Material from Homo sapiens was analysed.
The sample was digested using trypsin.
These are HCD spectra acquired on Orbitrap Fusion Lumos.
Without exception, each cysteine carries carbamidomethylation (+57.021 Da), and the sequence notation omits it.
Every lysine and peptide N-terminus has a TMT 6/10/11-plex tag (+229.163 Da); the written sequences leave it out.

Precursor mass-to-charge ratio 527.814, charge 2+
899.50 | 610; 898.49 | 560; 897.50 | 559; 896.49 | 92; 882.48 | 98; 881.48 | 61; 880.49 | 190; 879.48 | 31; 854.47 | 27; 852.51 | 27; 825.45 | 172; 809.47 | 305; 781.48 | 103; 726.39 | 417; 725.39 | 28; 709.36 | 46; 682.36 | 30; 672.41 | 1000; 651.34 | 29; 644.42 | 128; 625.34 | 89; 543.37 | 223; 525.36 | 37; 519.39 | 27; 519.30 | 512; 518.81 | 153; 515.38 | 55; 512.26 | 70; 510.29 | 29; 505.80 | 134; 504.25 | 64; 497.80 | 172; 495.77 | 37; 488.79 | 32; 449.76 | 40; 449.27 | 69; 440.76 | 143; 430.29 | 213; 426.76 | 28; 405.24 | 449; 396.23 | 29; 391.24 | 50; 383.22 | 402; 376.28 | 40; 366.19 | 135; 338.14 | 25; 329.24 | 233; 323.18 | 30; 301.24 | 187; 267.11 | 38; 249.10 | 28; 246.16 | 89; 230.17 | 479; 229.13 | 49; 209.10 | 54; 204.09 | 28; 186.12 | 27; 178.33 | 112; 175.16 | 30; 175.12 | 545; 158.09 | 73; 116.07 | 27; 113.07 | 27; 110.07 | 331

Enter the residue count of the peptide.
7 residues in total.

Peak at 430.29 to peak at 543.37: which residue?
Between the peaks lies a gap of 113.08, matching leucine or isoleucine (L/I), for which the residue mass is 113.08.

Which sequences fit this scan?
- VTIEHAR 0.99

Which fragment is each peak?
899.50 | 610 unknown; 898.49 | 560 unknown; 897.50 | 559 unknown; 896.49 | 92 unknown; 882.48 | 98 unknown; 881.48 | 61 unknown; 880.49 | 190 unknown; 879.48 | 31 unknown; 854.47 | 27 unknown; 852.51 | 27 unknown; 825.45 | 172 unknown; 809.47 | 305 b_5; 781.48 | 103 a_5; 726.39 | 417 y_6; 725.39 | 28 unknown; 709.36 | 46 y_6-NH3; 682.36 | 30 unknown; 672.41 | 1000 b_4; 651.34 | 29 unknown; 644.42 | 128 a_4; 625.34 | 89 y_5; 543.37 | 223 b_3; 525.36 | 37 b_3-H2O; 519.39 | 27 unknown; 519.30 | 512 precursor-NH3^2; 518.81 | 153 precursor-H2O^2; 515.38 | 55 a_3; 512.26 | 70 y_4; 510.29 | 29 unknown; 505.80 | 134 unknown; 504.25 | 64 unknown; 497.80 | 172 unknown; 495.77 | 37 unknown; 488.79 | 32 unknown; 449.76 | 40 unknown; 449.27 | 69 unknown; 440.76 | 143 b_6^2; 430.29 | 213 b_2; 426.76 | 28 unknown; 405.24 | 449 b_5^2; 396.23 | 29 b_5-H2O^2; 391.24 | 50 unknown; 383.22 | 402 y_3; 376.28 | 40 unknown; 366.19 | 135 y_3-NH3; 338.14 | 25 internal EHA; 329.24 | 233 b_1; 323.18 | 30 unknown; 301.24 | 187 a_1; 267.11 | 38 internal EH; 249.10 | 28 internal EH-H2O; 246.16 | 89 y_2; 230.17 | 479 intact tag; 229.13 | 49 y_2-NH3; 209.10 | 54 internal HA; 204.09 | 28 unknown; 186.12 | 27 unknown; 178.33 | 112 unknown; 175.16 | 30 unknown; 175.12 | 545 y_1; 158.09 | 73 y_1-NH3; 116.07 | 27 unknown; 113.07 | 27 unknown; 110.07 | 331 H immonium

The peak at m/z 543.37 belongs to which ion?
The ion at m/z 543.37 is b_3, corresponding to the first 3 residues (VTI), charge 1+.

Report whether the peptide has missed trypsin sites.
It has none.

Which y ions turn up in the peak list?
y1, y2, y3, y4, y5 and y6.